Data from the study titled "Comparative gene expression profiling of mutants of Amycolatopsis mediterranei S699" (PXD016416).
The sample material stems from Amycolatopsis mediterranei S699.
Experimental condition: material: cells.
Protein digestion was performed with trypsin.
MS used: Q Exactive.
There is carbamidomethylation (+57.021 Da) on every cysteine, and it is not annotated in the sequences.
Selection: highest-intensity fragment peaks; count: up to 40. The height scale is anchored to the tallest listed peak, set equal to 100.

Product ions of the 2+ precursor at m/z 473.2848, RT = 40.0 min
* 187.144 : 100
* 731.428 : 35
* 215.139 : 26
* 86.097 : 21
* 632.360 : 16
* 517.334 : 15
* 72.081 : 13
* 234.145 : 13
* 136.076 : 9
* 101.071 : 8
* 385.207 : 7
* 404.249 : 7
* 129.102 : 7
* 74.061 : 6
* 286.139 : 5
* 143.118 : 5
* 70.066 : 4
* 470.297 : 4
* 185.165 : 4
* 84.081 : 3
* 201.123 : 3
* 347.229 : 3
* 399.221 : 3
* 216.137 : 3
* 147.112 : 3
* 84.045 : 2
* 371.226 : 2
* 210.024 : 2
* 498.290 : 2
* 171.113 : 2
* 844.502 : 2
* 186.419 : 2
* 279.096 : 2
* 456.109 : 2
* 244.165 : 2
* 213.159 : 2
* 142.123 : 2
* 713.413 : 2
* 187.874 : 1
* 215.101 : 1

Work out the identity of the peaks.
mz,ion
72.081,Imm-V
74.061,a1
84.081,Imm-K-NH3
86.097,Imm-L/I
129.102,y1-H2O
143.118,int LG-CO
147.112,y1
171.113,int LG
185.165,int LV-CO
187.144,a2
201.123,int IS
213.159,int LV
215.101,int VD
215.139,b2
234.145,y2
286.139,int DLG
347.229,y3
371.226,int LGIS
385.207,int VDLG
399.221,int DLGI
404.249,y4
517.334,y5
632.360,y6
713.413,y7-H2O
731.428,y7

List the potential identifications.
TLVDLGISK [almost certain]

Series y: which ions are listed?
y1, y2, y3, y4, y5, y6 and y7.

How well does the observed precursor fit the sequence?
Error +0.8 ppm vs. calculated m/z 473.2844.

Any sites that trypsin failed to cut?
The peptide contains none.